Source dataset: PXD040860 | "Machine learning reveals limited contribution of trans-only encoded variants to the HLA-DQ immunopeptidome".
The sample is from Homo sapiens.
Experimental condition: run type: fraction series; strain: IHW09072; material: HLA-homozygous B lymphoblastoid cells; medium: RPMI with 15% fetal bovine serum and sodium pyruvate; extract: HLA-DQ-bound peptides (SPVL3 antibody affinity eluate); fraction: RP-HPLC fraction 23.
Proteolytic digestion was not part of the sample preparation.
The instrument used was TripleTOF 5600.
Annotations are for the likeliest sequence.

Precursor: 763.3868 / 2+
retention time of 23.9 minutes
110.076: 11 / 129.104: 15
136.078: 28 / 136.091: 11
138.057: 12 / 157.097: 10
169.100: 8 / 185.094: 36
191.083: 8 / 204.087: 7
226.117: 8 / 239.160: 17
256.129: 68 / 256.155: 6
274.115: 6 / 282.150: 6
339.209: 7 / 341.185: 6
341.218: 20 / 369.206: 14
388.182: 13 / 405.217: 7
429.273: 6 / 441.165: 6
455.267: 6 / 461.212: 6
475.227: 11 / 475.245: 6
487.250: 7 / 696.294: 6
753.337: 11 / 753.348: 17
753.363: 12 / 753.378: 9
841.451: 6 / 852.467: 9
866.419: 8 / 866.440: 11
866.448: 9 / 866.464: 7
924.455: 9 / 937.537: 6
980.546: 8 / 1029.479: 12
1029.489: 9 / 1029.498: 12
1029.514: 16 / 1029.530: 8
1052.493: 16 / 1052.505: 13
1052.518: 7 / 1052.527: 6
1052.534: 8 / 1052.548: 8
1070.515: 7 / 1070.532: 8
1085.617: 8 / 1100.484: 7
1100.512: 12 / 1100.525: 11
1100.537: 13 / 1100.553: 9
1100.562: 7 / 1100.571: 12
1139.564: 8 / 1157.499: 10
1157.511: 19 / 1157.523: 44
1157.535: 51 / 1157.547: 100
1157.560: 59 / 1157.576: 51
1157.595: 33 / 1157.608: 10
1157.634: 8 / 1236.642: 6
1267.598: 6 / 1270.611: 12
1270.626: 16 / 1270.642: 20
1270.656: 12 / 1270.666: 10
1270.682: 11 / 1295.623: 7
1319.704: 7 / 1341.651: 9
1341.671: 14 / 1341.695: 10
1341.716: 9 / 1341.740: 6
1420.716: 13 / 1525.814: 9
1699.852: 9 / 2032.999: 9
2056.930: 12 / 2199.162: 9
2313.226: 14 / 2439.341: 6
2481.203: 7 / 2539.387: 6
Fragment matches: 441.165: y4, 753.348: y7, 866.440: y8, 1029.498: y9, 1100.537: y10, 1157.560: y11, 1270.642: y12, 1341.671: y13, 185.094: b2, 256.129: b3, 369.206: b4, 1085.617: b11, 1420.716: b14, 1139.564: y11-18, 157.097: a2, 341.218: a4, 136.078: immonium Y
Ranking:
* SPAIGAYLGRVYGDS (prob. 99%)
Formula: C68H104N18O22; Monoisotopic mass: 1524.7573 Da; Precursor error: +1.2 ppm; Bond coverage: 9 of 14; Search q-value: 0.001; From protein: Hippocampus abundant transcript 1 protein (MFSD14A, Q96MC6); Protein positions: 174-188; Neutral mass: 1524.759 Da; Stretches of unproven order: S1-P2, G9-V11, Y12-D14